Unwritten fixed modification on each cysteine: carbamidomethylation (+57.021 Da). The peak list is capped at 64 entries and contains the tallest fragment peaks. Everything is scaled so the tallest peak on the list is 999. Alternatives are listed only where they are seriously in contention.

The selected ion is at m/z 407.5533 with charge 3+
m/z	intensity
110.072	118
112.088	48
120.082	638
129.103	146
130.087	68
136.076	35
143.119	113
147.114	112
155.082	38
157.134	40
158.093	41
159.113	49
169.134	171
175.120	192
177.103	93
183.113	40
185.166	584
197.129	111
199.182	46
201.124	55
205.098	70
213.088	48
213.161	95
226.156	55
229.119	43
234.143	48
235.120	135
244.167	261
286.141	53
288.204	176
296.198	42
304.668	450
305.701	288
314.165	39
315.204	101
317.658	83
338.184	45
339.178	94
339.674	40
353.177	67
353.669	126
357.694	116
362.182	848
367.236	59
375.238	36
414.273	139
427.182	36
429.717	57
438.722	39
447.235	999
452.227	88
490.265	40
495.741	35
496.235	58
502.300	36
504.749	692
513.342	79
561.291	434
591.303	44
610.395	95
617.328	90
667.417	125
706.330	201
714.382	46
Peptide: VLDGLN(deam)RNYR (prob. 99%)
Mods: deamidation on N6
Theoretical neutral mass: 1219.6309 Da
Matched intensity: 55%
Bonds covered: 8 of 9
Source protein: Aldo-keto reductase family 1 member C4 (AKR1C4, P17516)
Residues: 295-304
Assignments: 112.088 [Imm-R-17], 136.076 [Imm-Y], 158.093 [y1-17], 175.120 [y1], 185.166 [a2], 201.124 [int LD-28], 213.161 [b2], 229.119 [int LD], 286.141 [int LDG], 304.668 [y4^2], 338.184 [y2], 353.669 [y5-17^2], 362.182 [y5^2], 438.722 [y7-17^2], 447.235 [y7^2], 452.227 [y3], 495.741 [y8-18^2], 496.235 [y8-17^2], 504.749 [y8^2], 561.291 [y9^2], 591.303 [y4-17], 706.330 [y5-17]
Probable co-eluting peptide: FGPVVAPK/2 at m/z 407.75, with 147.114 [y1], 205.098 [b2], 244.167 [y2], 315.204 [y3], 414.273 [y4], 513.342 [y5], 610.395 [y6], 667.417 [y7]

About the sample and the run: The biological source of the sample is Homo sapiens. Conditions of this sample: method: Q Exactive, LC-MS/MS. Protease: trypsin. Note that fragmentation was by HCD.